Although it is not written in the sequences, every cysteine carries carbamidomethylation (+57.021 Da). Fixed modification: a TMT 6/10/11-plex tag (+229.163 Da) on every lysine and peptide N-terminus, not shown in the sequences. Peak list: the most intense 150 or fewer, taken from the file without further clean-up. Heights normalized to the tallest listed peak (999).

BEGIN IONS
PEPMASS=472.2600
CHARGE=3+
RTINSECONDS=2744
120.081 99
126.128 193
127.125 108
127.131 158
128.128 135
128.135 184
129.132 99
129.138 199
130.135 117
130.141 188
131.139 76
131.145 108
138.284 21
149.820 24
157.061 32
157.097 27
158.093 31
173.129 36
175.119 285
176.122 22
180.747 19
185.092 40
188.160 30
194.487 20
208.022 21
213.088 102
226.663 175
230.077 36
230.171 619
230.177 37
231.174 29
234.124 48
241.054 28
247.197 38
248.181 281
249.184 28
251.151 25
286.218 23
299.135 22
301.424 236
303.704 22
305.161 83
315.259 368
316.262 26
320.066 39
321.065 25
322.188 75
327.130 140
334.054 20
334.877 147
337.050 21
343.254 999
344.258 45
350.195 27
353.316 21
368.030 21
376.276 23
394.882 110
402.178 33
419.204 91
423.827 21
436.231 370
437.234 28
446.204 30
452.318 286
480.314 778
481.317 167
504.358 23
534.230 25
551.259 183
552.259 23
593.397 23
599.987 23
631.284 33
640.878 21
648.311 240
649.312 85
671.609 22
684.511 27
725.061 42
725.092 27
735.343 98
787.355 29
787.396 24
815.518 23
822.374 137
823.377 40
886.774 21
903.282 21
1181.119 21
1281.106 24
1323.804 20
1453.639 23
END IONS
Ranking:
* LHLSSPDNFR	secure, 99%
Elemental formula: C60[13C]4H100N17[15N]O18
Theoretical neutral mass: 1413.7568 Da
Error: +1.0 ppm
Intensity explained: 78%
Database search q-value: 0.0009
Protein's organism: Mus musculus
Ions assigned: F immonium = 120.081 | tag reporter = 126.128 | tag reporter = 127.125 | tag reporter = 127.131 | tag reporter = 128.128 | tag reporter = 128.135 | tag reporter = 129.132 | tag reporter = 129.138 | tag reporter = 130.135 | tag reporter = 130.141 | tag reporter = 131.139 | tag reporter = 131.145 | internal SP-CO = 157.097 | y1-NH3 = 158.093 | y1 = 175.119 | y1 isotope = 176.122 | internal SP = 185.092 | internal PD = 213.088 | internal DN = 230.077 | tag ion = 230.171 | tag ion isotope = 231.174 | internal HL = 251.151 | y2-NH3 = 305.161 | a1 = 315.259 | a1 isotope = 316.262 | y2 = 322.188 | internal PDN = 327.130 | b1 = 343.254 | b1 isotope = 344.258 | y3-NH3 = 419.204 | y3 = 436.231 | y3 isotope = 437.234 | a2 = 452.318 | b2 = 480.314 | b2 isotope = 481.317 | y4-NH3 = 534.230 | y4 = 551.259 | y4 isotope = 552.259 | b3 = 593.397 | y5-NH3 = 631.284 | y5 = 648.311 | y5 isotope = 649.312 | y6 = 735.343 | y7 = 822.374 | y7 isotope = 823.377

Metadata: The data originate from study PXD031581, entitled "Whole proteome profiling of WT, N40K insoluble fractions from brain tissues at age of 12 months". Organism: Mus musculus. Sample conditions: run type: fraction series; material: hippocampus; time: 12 months of age; extract: RIPA-insoluble fraction (8 M urea, 2% SDS); tmt mix: wild type and N40K transgenic; fraction: 15. The digest was prepared with trypsin. Acquisition: HCD on Q Exactive HF.